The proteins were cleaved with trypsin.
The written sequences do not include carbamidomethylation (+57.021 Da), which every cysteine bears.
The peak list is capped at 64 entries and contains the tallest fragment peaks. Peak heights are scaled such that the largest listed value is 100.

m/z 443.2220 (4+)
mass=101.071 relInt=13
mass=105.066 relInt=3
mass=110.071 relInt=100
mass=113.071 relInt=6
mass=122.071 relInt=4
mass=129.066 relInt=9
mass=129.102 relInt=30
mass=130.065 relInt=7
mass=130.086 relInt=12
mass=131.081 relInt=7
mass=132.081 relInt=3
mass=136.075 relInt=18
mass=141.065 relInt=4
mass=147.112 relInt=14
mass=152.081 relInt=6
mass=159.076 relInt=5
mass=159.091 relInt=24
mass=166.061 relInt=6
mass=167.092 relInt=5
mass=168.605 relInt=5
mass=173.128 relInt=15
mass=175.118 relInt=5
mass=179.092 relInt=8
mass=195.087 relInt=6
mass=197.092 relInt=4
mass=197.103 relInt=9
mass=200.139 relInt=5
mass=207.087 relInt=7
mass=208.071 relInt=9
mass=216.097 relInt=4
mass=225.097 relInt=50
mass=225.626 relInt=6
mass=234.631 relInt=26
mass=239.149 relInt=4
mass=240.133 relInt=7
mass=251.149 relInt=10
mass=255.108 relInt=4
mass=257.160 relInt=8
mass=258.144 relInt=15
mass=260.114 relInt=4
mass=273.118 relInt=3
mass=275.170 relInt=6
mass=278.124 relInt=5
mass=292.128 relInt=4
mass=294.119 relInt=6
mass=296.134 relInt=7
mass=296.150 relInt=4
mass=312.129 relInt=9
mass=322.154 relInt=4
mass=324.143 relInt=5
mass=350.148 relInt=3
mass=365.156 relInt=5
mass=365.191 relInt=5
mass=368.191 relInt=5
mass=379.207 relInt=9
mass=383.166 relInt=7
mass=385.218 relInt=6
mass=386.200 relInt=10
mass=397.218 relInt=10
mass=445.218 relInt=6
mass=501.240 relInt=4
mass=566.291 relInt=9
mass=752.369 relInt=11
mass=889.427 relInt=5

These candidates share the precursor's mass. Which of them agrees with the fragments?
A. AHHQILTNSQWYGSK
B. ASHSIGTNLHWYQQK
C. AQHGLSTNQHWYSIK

Best fit: B
Looking at matched b and y ions, we get 1 for A, 9 for B and 1 for C.

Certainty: confident
Assignments:
Imm-H: 110.071
internal-SH: 225.097
y1-H2O: 129.102
Imm-W: 159.091
Imm-Y: 136.075
y2-NH3: 258.144
y1: 147.112
Imm-Q: 101.071
y1-NH3: 130.086
y5: 752.369
internal-LH: 251.149
y3-NH3: 386.200
internal-SH-CO: 197.103
internal-SHS: 312.129
y4: 566.291
y2-H2O: 257.160
b3: 296.134
internal-SH-H2O: 207.087
a2: 131.081
b4: 383.166
internal-SHS-H2O: 294.119
y6²⁺: 445.218
y2: 275.170
y3-H2O: 385.218
internal-HW: 324.143
y6: 889.427
b2: 159.076
b3-H2O: 278.124
b4-H2O: 365.156
internal-NLH: 365.191
internal-TN: 216.097
b2-H2O: 141.065
internal-GTN-H2O: 255.108
internal-YQ: 292.128
internal-WY-CO: 322.154
internal-HW-CO: 296.150
b10-NH3²⁺: 501.240
internal-WY: 350.148
internal-GTN: 273.118